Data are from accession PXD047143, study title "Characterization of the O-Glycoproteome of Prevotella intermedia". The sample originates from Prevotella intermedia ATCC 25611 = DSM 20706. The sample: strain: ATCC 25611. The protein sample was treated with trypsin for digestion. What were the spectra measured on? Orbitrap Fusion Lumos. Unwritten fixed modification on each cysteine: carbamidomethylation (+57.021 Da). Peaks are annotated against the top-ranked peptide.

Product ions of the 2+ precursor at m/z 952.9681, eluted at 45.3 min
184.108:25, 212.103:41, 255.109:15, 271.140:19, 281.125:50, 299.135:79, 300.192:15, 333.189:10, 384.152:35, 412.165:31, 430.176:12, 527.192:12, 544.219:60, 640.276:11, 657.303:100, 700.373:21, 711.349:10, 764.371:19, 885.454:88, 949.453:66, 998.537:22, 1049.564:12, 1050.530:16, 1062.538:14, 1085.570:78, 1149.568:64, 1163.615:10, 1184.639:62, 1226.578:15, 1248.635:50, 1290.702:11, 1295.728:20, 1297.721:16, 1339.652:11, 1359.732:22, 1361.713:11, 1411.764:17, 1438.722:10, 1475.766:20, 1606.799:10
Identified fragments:
| m/z | ion |
|---|---|
| 333.189 | y3 |
| 764.371 | y8 |
| 949.453 | y10 |
| 1062.538 | y11 |
| 1149.568 | y12 |
| 1248.635 | y13 |
| 1361.713 | y14 |
| 1475.766 | y15 |
| 1606.799 | y16 |
| 212.103 | b2 |
| 299.135 | b3 |
| 430.176 | b4 |
| 544.219 | b5 |
| 657.303 | b6 |
| 700.373 | y8-CH4SO |
| 885.454 | y10-CH4SO |
| 998.537 | y11-CH4SO |
| 1085.570 | y12-CH4SO |
| 1184.639 | y13-CH4SO |
| 1297.721 | y14-CH4SO |
| 1411.764 | y15-CH4SO |
| 281.125 | b3-H2O |
| 412.165 | b4-H2O |
| 527.192 | b5-NH3 |
| 640.276 | b6-NH3 |
| 184.108 | a2 |
| 271.140 | a3 |
| 300.192 | int(IVS) |
Peptide call: [+26.0157]-NASMNIVSIGQGGLGM[+15.9949]GTR
Certainty: probable
Modified residues: an acetaldehyde adduct on the N-terminus and oxidation on M16 | Calculated monoisotopic mass: 1903.9244 Da | Mass error: -1.5 ppm | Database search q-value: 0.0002 | Residues whose order the peaks leave open: N1-A2, G10-Q11, G12-M16, G17-R19